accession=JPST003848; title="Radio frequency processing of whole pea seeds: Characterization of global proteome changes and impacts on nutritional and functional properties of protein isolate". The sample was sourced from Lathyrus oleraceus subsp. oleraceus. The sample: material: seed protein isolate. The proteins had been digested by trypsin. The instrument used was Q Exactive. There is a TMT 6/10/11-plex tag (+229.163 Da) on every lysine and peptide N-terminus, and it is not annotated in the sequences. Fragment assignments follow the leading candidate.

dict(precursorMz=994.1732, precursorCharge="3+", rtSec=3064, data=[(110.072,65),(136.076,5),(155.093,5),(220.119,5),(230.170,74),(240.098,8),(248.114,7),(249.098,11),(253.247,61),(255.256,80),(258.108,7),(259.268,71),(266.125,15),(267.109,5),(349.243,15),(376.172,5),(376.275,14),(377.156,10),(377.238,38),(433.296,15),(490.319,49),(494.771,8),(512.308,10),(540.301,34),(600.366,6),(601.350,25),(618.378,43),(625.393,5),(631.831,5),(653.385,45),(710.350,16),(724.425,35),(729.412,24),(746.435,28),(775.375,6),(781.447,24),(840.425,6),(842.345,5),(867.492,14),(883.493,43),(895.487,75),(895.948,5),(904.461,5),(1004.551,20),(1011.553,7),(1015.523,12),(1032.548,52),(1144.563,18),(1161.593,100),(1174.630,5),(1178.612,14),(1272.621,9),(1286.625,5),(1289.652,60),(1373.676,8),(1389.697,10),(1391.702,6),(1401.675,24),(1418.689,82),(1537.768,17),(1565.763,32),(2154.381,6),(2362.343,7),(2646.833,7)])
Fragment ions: y(1) at 376.275 | y(2) at 433.296 | y(3) at 490.319 | y(4) at 618.378 | y(5) at 746.435 | y(6) at 883.493 | y(7) at 1011.553 | b(1) at 377.238 | b(2) at 540.301 | b(3) at 653.385 | b(4) at 724.425 | b(5) at 781.447 | b(6) at 895.487 | b(7) at 1032.548 | b(8) at 1161.593 | b(9) at 1289.652 | b(10) at 1418.689 | b(11) at 1565.763 | y(4)-H2O at 600.366 | y(4)-NH3 at 601.350 | y(5)-NH3 at 729.412 | b(7)-NH3 at 1015.523 | b(8)-NH3 at 1144.563 | b(9)-NH3 at 1272.621 | b(10)-NH3 at 1401.675 | a(1) at 349.243 | a(2) at 512.308 | a(3) at 625.393 | a(6) at 867.492 | a(7) at 1004.551 | a(11) at 1537.768 | int EQ-H2O at 240.098 | int HE-H2O at 249.098 | int EQ at 258.108 | int QH at 266.125 | int HE at 267.109 | immonium H at 110.072 | immonium Y at 136.076 | tag ion at 230.170
Candidate sequences:
#1 FYLAGNHEQEFLQYQHQQGGK (confidence 0.99)
Mods: only the fixed ones; Monoisotopic mass: 2979.5033 Da; Precursor error: -1.9 ppm; Matched intensity: 76%; Cleavages seen: 18 of 20; Precursor neutral mass: 2979.498 Da